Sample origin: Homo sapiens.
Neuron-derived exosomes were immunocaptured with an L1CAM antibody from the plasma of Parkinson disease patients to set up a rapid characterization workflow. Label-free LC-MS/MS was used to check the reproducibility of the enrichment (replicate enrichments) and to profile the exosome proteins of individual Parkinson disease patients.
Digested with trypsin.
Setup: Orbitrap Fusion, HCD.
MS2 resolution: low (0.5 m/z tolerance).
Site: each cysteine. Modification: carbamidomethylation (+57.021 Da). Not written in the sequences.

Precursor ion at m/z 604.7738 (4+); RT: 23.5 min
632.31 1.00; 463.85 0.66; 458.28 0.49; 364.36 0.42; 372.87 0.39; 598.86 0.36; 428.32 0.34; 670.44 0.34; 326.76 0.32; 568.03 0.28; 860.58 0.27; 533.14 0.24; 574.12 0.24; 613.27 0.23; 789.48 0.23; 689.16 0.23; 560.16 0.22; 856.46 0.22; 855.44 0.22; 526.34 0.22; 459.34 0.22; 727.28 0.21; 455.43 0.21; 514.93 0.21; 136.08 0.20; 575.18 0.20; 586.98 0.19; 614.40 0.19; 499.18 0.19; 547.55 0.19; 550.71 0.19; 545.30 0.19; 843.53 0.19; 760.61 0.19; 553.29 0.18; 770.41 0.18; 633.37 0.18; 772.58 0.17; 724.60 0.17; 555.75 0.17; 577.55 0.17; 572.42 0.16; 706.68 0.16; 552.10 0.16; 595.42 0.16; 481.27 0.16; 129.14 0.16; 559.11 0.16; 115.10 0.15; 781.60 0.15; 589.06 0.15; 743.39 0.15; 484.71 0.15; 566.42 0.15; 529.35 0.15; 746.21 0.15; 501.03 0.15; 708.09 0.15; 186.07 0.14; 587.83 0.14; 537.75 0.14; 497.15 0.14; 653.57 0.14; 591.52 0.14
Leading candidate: HAETSSGGQAASSQEQAR(+0.98)SSPGER
Estimated probability: 0.90
Mods: citrullination on R18
Precursor mass error: +0.6 ppm
Intensity explained: 37%
Cleavages seen: 11 of 23
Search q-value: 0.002
Protein: Filaggrin (FLG, P20930)
Location: 1657-1680
Residues whose order the peaks leave open: H1-S5, A11-Q16, P21-R24
Peaks accounted for:
458.28	y4+
545.30	y5+
632.31	y6+
789.48	y7+
860.58	y8+
746.21	y14++
781.60	y15++
526.34	b5+
613.27	b6+
670.44	b7+
727.28	b8+
364.36	b8++
855.44	b9+
428.32	b9++
463.85	b10++
633.37	y6+ M+1